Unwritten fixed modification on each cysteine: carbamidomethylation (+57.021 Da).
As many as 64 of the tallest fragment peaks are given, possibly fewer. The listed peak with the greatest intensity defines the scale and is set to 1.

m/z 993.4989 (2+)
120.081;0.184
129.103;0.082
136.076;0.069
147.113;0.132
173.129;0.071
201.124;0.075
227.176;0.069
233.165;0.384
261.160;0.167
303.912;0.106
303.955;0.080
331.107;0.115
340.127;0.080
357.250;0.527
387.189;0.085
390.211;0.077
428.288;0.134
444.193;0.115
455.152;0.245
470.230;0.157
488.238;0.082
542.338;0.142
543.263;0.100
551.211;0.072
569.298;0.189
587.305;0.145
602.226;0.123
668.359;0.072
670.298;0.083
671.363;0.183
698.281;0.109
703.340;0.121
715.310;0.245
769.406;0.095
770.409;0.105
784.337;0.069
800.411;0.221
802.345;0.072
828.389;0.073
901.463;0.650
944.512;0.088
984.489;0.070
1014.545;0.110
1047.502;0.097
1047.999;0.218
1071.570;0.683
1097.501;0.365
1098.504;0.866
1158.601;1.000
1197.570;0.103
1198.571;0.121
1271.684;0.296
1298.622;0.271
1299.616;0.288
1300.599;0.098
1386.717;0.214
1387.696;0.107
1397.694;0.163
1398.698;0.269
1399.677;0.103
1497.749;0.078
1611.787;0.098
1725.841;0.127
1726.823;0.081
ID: IFNN(-nh3)GADLSGITEENAPLK, probability 40% or IFN(-nh3)NGADLSGITEENAPLK, probability 20% or another sequence or form, probability 40%
Precursor neutral mass: 1984.983 Da
Identified fragments under the best match: 1158.601: y11 | 1071.570: y10 | 901.463: y8 | 357.250: y3 | 233.165: a2 | 1271.684: y12 | 715.310: b7 | 800.411: y7 | 1386.717: y13 | 120.081: Imm-F | 261.160: b2 | 428.288: y4 | 147.113: y1 | 1725.841: y17 | 1014.545: y9 | 698.281: b7-NH3 | 1611.787: y16 | 387.189: internal ADLS | 129.103: y1-H2O | 340.127: internal NN(-nh3)GA | 1497.749: y15-NH3 | 201.124: internal LS | 828.389: b8 | 173.129: internal LS-CO | 984.489: p-H2O++

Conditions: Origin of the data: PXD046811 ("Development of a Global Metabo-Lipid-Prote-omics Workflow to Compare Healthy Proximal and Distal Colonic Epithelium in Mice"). This sample is of Mus musculus origin. Experimental condition: genotype: wild type; health: healthy. Digestion was done with trypsin. MS/MS on Q Exactive HF-X, fragmentation by HCD.